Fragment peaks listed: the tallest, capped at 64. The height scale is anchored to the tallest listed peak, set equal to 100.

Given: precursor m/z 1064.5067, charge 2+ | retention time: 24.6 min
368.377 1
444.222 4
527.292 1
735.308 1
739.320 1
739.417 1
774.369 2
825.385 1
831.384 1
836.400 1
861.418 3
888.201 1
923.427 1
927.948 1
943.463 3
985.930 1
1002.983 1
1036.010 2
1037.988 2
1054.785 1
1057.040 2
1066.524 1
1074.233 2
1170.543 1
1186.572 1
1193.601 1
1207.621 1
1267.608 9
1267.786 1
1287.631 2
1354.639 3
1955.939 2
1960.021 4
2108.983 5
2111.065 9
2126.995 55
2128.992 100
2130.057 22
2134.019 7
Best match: SEGSSVNLSPPLEQC[+57.0215]VPD[+57.0215]R (40%)
Measured neutral mass: 2126.999 Da
Assigned peaks:
* 444.222 = y3
* 831.384 = y6
* 1170.543 = y9
* 1267.608 = y10
* 1354.639 = y11
* 927.948 = y16++
* 774.369 = b8

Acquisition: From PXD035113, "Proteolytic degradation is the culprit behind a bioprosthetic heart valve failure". Organism: Homo sapiens. Peptides were produced with trypsin as the protease. Spectrometer: maXis.